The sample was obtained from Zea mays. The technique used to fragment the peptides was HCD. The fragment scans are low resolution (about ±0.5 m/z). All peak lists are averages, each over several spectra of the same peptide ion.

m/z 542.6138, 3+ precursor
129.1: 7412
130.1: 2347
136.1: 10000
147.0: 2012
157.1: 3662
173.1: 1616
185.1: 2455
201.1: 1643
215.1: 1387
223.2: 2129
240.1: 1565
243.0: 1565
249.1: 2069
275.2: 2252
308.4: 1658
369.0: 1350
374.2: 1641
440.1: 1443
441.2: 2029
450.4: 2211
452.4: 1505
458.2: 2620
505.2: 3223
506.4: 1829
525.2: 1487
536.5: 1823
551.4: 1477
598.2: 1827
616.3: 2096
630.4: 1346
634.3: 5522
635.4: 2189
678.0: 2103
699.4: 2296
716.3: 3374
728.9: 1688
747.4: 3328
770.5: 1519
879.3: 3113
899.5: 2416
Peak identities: y1 = 147.0, y2 = 275.2, y4 = 505.2, y5 = 634.3, y6 = 747.4, y6(2+) = 374.2, b4 = 458.2, b6 = 716.3, b7 = 879.3, y5-H2O = 616.3, b4-NH3 = 441.2, b7(2+) or b4-H2O = 440.1, Imm-Y = 136.1, y5 isotope = 635.4
Proposed sequence: KSLEEEYLETEKK (0.99)
Modified residues: none; Calculated mass: 1624.8196 Da; Share of listed intensity explained: 45%; Order not shown by the fragments: K1-E4, T10-E11